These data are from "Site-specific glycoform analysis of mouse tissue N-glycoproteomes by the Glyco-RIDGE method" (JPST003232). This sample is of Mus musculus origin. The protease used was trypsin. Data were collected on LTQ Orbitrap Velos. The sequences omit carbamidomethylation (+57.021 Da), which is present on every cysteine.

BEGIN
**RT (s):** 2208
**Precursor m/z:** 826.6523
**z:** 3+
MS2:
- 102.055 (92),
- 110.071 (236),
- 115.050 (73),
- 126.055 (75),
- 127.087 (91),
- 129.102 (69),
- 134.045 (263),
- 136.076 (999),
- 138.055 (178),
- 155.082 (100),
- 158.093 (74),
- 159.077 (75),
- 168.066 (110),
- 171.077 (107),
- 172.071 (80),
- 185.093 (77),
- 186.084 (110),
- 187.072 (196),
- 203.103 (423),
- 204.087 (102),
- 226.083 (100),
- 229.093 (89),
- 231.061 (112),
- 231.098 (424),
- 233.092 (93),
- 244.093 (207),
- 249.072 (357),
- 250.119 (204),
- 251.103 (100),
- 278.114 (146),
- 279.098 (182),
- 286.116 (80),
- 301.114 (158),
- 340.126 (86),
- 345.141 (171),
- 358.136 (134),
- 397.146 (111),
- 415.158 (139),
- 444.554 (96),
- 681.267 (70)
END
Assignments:
* 134.045 = y1+ +D
* 249.072 = y2+ +D
* 231.098 = b2+ +TE
* 345.141 = b3+ +N
* 231.061 = y2-H2O+
* 203.103 = a2+
* 115.050 = GG internal
* 159.077 = GE-CO internal
* 172.071 = GGG internal
* 187.072 = GE internal
* 226.083 = EN-H2O internal
* 229.093 = GGGG internal
* 244.093 = EN internal
* 250.119 = NY-CO internal
* 251.103 = YD-CO internal
* 278.114 = NY internal
* 279.098 = YD internal
* 301.114 = GDQ internal
* 358.136 = NAGD internal
* 102.055 = imm(E)
* 110.071 = imm(H)
* 136.076 = imm(Y)
Leading candidate: TENAGDQHGGGGGGGSGAAGGGGGENYDD
Estimated confidence: tentative